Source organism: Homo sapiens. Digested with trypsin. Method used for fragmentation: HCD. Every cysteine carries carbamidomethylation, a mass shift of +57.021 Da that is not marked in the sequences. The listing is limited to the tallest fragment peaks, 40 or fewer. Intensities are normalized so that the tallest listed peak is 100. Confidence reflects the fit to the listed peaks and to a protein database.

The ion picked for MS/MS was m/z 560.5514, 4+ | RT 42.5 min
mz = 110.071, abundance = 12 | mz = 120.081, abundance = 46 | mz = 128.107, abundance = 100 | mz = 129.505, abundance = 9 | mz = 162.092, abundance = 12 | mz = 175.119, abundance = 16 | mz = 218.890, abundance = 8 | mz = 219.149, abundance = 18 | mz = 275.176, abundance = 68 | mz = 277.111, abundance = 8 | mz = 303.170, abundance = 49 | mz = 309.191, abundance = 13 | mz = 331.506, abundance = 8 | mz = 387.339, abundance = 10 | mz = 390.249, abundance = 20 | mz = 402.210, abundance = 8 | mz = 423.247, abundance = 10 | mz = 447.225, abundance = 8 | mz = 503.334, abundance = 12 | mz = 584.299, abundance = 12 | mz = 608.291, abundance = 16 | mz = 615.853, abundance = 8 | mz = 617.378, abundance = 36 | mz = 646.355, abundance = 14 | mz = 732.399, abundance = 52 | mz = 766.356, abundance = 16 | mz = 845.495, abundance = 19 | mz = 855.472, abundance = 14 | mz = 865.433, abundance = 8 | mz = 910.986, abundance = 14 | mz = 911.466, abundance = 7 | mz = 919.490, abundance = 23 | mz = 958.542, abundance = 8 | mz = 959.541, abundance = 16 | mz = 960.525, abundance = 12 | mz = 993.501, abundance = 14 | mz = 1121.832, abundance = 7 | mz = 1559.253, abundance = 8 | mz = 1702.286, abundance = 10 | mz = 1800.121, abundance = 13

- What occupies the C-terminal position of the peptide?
  That is arginine (R).

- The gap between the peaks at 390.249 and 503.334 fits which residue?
  A gap of 113.085 fits leucine or isoleucine (L/I), residue mass 113.084.

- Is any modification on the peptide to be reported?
  Yes. Reportable: acetylation on the N-terminus.

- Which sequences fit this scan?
  (ac)-LFVGAENHVASLNLDNISKR
Posterior probability: 0.99

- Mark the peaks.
  a1 128.11, a2 275.18, y6 732.40, b2 303.17, immonium F 120.08, y5 617.38, y17(2+) 919.49, y3 390.25, y7 845.50, y1 175.12, y8 959.54, y17-NH3(2+) 910.99, y18(3+) 646.36, y15(2+) 855.47, y5(2+) 309.19, y18-NH3(2+) 960.53, immonium H 110.07, y4 503.33, b11(2+) 584.30, y7(2+) 423.25, y11(2+) 615.85

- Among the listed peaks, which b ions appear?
  b2 and b11.

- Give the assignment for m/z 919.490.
  Identity of m/z 919.490: y17(2+) - the last 17 residues (GAENHVASLNLDNISKR), charge 2+.